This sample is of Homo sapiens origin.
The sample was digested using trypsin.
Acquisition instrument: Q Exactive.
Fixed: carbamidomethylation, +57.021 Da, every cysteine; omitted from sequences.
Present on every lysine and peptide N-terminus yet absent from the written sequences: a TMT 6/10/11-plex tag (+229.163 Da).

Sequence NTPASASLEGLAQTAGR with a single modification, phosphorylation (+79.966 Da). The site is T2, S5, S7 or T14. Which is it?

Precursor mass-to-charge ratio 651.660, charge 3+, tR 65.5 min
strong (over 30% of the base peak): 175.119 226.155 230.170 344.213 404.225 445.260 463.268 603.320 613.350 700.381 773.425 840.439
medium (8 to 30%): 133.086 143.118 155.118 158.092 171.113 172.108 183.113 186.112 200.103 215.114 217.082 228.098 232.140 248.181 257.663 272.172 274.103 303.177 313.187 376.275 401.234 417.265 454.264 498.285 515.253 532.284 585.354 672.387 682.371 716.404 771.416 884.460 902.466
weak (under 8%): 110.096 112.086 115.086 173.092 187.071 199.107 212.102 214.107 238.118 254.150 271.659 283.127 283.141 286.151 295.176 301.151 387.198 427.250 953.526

site: S7 | peptide: NTPASAS[Phospho]LEGLAQTAGR. Localization to S7 is in line with b5 at 700.381 and b6 at 771.416; localization to S5 is not. Checked against b2 at 445.260, b4 at 613.350 and b5 at 700.381: S7 fits, no fit for T2. The signal assigned to y4 at 404.225, y6 at 603.320 and y8 at 773.425 is compatible with S7 and not with T14.

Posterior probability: 0.99
Peak annotations:
112.086  imm(R-NH3)
143.118  int(GL-CO)
158.092  y1-NH3
171.113  int(GL)
172.108  int(AQ-CO)
173.092  int(TA)
175.119  y1
187.071  int(EG)
199.107  int(TP)
200.103  int(AQ)
215.114  y2-NH3
230.170  intact tag
232.140  y2
283.141  int(AQT-H2O)
286.151  y3-NH3
301.151  int(AQT)
303.177  y3
313.187  int(LAQ)
344.213  b1
387.198  y4-NH3
404.225  y4
417.265  a2
427.250  b2-H2O
445.260  b2
515.253  y5-NH3
532.284  y5
585.354  a4
603.320  y6
613.350  b4
672.387  a5
682.371  b5-H2O
700.381  b5
716.404  y7
771.416  b6
773.425  y8
840.439  b7-H3PO4
884.460  y9-H2O
902.466  y9
953.526  b8-H3PO4